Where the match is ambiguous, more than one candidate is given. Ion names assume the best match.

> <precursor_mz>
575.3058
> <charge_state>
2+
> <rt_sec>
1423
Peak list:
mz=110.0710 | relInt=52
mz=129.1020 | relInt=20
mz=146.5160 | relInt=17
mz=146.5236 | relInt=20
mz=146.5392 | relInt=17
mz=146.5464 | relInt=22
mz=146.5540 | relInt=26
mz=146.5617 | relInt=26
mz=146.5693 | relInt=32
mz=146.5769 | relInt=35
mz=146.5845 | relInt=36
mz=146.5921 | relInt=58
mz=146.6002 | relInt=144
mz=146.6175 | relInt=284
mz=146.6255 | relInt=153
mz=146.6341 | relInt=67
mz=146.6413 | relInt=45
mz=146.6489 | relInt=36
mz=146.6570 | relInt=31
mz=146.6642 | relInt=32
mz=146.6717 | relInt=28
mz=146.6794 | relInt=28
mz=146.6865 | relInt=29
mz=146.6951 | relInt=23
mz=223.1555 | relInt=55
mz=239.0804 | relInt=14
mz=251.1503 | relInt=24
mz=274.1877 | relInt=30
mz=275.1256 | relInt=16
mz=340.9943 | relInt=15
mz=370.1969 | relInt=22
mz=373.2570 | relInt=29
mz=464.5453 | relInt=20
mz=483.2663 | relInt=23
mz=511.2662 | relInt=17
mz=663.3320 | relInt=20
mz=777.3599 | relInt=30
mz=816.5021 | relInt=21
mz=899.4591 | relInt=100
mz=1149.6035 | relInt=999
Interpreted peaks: 110.07: Imm-H, 223.16: a2, 251.15: b2, 274.19: y2, 370.20: b3-H2O, 373.26: y3, 777.36: b6, 899.46: y7, 1149.60: precursor
Plausible peptides: {"HIHHHDVRV": 0.90}
Elemental formula: C50H76N20O12
Error: +1.6 ppm
Cleavages seen: 3 of 8

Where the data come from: The sample was sourced from Homo sapiens. The workflow contained no protease digestion step. Recorded on Orbitrap Fusion.